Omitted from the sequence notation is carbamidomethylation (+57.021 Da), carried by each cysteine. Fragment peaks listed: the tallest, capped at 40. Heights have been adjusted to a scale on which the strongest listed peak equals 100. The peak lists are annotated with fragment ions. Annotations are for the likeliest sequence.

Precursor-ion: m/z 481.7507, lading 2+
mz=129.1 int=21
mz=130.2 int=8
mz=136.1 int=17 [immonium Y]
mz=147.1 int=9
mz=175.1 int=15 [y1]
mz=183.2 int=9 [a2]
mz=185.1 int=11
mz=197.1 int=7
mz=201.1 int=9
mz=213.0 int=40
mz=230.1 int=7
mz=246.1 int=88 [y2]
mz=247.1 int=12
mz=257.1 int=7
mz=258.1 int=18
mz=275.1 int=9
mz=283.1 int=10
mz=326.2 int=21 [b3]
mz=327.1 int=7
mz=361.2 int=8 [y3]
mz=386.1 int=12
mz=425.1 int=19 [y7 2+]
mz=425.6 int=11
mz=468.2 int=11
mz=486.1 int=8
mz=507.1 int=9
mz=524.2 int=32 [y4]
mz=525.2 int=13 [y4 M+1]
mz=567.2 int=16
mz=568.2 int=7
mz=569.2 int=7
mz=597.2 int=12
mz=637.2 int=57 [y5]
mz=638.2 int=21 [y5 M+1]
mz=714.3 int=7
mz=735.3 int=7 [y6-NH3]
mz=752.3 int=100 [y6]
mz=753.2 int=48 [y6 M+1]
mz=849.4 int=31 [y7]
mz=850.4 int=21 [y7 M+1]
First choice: LPDIYDAR, very high, 99%
Modified residues: none
Chemical formula: C43H67N11O14
Calculated mass: 961.4869 Da
Intensity explained: 65%
Bonds covered: 7 of 7
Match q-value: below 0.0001
Precursor neutral mass: 961.487 Da
Order not shown by the fragments: none

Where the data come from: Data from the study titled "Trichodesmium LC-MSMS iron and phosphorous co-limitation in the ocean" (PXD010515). This sample is of Trichodesmium erythraeum IMS101 origin. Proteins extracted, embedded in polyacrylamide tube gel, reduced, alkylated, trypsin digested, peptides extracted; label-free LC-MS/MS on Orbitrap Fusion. The sample: strain: IMS101. Protein cleavage by trypsin. Instrument = Orbitrap Fusion. Fragment m/z values are accurate only to about 0.5.